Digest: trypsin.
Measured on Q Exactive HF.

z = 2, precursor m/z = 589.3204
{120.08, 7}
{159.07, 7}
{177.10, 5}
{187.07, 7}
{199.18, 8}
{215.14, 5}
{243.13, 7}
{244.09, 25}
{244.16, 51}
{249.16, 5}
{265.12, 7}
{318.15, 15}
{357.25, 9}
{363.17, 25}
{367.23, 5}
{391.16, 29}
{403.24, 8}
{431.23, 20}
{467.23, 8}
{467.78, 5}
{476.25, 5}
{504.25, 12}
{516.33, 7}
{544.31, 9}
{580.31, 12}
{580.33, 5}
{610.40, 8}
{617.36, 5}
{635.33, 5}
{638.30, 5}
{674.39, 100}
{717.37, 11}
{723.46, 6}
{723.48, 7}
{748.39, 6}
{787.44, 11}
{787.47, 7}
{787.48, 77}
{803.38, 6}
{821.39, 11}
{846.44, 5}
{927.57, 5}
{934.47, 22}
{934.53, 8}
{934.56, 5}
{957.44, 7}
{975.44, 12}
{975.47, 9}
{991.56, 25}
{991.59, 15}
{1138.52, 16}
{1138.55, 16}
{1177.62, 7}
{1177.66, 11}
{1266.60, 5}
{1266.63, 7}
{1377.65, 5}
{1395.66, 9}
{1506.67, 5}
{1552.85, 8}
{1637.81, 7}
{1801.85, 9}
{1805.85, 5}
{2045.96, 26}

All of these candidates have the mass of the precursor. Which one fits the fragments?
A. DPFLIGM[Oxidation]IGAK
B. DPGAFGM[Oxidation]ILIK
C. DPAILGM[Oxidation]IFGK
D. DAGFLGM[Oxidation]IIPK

D, sequence DAGFLGM[Oxidation]IIPK.

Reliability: confident, 99%
Interpreted peaks: 244.16: y2; 357.25: y3; 617.36: y5; 674.39: y6; 787.48: y7; 934.53: y8; 467.78: y8++; 991.56: y9; 187.07: b2; 244.09: b3; 391.16: b4; 504.25: b5; 821.39: b8; 934.47: b9; 927.57: y9-CH4SO; 803.38: b8-H2O; 159.07: a2; 363.17: a4; 476.25: a5; 580.31: precursor-H2O++; 318.15: int LGM[Oxidation]; 431.23: int LGM[Oxidation]I; 120.08: imm F